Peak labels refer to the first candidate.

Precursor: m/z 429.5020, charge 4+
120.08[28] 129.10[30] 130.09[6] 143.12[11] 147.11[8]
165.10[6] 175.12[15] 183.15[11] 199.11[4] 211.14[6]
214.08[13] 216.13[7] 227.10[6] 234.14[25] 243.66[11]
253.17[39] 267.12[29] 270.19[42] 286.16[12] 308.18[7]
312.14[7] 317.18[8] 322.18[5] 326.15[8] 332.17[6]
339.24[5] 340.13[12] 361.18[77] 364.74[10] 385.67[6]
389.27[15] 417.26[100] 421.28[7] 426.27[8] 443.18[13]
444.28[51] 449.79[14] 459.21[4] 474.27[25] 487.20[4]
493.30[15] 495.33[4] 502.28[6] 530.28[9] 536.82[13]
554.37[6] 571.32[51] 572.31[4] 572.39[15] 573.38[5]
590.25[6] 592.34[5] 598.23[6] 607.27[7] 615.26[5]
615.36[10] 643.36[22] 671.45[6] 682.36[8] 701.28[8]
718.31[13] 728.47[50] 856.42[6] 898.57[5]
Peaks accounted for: 147.11 [y1] | 234.14 [y2] | 444.28 [y4] | 671.45 [y6] | 728.47 [y7] | 364.74 [y7++] | 421.28 [y8++] | 898.57 [y9] | 449.79 [y9++] | 493.30 [y10++] | 536.82 [y11++] | 270.19 [b2] | 417.26 [b3] | 643.36 [b5] | 322.18 [b5++] | 572.31 [b11++] | 129.10 [y1-H2O] | 130.09 [y1-NH3] | 216.13 [y2-H2O] | 426.27 [y4-H2O] | 554.37 [y5-H2O] | 592.34 [y12-H2O++] | 253.17 [b2-NH3] | 856.42 [b8-H2O] | 389.27 [a3] | 615.36 [a5] | 183.15 [int PI-CO] | 199.11 [int PE-CO] | 211.14 [int PI] | 227.10 [int PE] | 339.24 [int KPI] | 530.28 [int RFPE] | 120.08 [imm F]
Candidate peptides:
#1 IRFPESSGIGVKPISK: confident, 99%
Modifications: none; Monoisotopic mass: 1713.9778 Da; Precursor error: +0.7 ppm; Cleavages seen: 12 of 15; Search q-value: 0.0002; Taxon: Helicobacter pylori; Measured neutral mass: 1713.979 Da

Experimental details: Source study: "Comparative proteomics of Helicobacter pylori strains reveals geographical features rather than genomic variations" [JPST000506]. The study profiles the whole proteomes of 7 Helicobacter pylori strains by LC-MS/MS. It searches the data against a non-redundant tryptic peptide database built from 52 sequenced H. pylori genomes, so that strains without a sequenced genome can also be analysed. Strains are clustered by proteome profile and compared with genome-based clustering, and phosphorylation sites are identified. Sample conditions: organism: Helicobacter pylori. Protease for the digest: trypsin.